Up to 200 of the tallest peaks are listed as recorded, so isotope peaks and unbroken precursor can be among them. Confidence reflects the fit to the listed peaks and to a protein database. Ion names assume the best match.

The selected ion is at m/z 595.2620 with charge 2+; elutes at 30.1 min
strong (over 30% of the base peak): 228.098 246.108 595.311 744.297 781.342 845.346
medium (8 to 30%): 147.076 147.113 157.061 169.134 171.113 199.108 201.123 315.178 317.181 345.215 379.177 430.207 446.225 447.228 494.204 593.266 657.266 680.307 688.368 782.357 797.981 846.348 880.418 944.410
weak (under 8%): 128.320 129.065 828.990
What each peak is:
m/z 379.177: y3 +GM(ox)R
m/z 494.204: y4 +N(deam)
m/z 657.266: y5 +Y
m/z 744.297: y6 +S
m/z 845.346: y7 +T
m/z 944.410: y8 +V
m/z 246.108: b3 +SSA
m/z 446.225: b5 +VT
m/z 315.178: y3-CH4SO
m/z 430.207: y4-CH4SO
m/z 593.266: y5-CH4SO
m/z 781.342: y7-CH4SO
m/z 880.418: y8-CH4SO
m/z 157.061: b2-H2O
m/z 228.098: b3-H2O
m/z 147.076: a2
m/z 171.113: AV internal
m/z 201.123: VT internal
m/z 447.228: b5 iso1
m/z 846.348: y7 iso1
Peptide: SSAVTSYN(deam)GM(ox)R
Estimated probability: 99%
Mods: deamidation on N8 and oxidation on M10
Molecular formula: C47H76N14O20S
Calculated monoisotopic mass: 1188.5081 Da
Precursor mass error: +1.1 ppm
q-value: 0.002
Protein match: Uncharacterized protein (RvY_13921-1, A0A1D1VPJ9)
Position in protein: 157-167
Species: Ramazzottius varieornatus
Measured neutral mass: 1188.509 Da
Order taken from the database: S1-A3, G9-R11

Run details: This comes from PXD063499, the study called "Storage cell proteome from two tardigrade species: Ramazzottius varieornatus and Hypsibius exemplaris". Species in the dataset: Ramazzottius varieornatus and Hypsibius exemplaris. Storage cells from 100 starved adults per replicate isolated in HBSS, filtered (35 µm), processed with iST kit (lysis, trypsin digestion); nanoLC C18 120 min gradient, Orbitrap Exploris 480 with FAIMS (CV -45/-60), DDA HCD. Recorded for this sample: material: storage cells; treatment: starved 48 h. Enzyme: trypsin. Setup: Orbitrap Exploris 480, HCD.